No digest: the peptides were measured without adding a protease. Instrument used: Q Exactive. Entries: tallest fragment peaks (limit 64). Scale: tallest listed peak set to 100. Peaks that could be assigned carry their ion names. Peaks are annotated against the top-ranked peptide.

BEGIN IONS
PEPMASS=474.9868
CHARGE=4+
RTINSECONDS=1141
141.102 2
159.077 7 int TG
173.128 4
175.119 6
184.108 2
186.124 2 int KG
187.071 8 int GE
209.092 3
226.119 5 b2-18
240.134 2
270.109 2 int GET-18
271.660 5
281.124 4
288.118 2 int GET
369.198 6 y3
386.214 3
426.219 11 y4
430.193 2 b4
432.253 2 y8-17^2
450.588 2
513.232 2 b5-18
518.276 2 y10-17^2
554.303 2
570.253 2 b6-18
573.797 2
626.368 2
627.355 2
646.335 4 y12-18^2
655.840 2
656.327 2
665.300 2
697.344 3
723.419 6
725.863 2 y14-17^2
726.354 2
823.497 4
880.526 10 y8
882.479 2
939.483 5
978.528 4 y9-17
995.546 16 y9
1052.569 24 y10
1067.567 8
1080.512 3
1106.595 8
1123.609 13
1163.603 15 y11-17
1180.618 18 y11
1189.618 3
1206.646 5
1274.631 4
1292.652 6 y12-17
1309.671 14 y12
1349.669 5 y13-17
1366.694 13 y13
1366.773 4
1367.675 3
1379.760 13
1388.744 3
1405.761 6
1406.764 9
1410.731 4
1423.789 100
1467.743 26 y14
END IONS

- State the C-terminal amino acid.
  Glycine (G)

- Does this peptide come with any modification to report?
  No, there is none to report.

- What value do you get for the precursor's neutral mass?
  1895.918 Da, calculated as (m/z − 1.00728) × 4.

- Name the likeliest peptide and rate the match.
  DKGETGEQGDRGIKGHRG (almost certain, 99%)